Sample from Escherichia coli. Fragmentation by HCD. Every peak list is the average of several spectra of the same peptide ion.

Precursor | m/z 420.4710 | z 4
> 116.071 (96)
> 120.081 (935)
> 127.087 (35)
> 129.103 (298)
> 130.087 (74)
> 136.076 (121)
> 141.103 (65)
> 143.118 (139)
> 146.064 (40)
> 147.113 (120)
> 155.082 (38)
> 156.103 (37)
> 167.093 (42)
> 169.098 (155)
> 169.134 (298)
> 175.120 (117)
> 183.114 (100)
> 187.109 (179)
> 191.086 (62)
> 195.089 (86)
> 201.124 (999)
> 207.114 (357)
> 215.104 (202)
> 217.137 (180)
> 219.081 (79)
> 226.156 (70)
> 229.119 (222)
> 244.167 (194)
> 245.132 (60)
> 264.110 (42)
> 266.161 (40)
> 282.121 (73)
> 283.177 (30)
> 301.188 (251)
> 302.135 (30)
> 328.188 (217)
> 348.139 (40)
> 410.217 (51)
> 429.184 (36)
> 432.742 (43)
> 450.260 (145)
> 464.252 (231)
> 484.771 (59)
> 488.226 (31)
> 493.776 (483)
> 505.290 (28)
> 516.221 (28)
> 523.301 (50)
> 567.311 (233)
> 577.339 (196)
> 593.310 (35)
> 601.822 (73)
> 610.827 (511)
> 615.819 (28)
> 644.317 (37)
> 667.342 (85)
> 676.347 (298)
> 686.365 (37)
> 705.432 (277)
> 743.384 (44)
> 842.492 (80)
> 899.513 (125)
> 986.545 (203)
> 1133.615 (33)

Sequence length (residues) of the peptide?
15 residues long.

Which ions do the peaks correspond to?
y1 = 147.113; y2 = 244.167; y3 = 301.188; y4 = 464.252; y5 = 577.339; y6 = 705.432; y7 = 842.492; y8 = 899.513; y8(2+) = 450.260; y9 = 986.545; y9(2+) = 493.776; y10 = 1133.615; y10(2+) = 567.311; y11(2+) = 610.827; y12(2+) = 676.347; b2 = 215.104; b3 = 328.188; y1-H2O = 129.103; y1-NH3 = 130.087; y2-H2O = 226.156; y3-H2O = 283.177; y9-H2O(2+) = 484.771; y11-H2O(2+) = 601.822; y12-H2O(2+) = 667.342; a2 = 187.109; GP-CO internal = 127.087; GP internal = 155.082; GH-CO internal = 167.093; MS-CO internal = 191.086; GH internal = 195.089; DL-CO internal = 201.124; LM-CO internal = 217.137; MS internal = 219.081; DL internal = 229.119; LM internal = 245.132; SGH-H2O internal = 264.110; HK internal = 266.161; SGH internal = 282.121; SGHK internal = 410.217; FSGH internal = 429.184; imm F = 120.081; imm Y = 136.076

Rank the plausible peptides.
VDLMSFSGHKIYGPK
Probability correct: 99%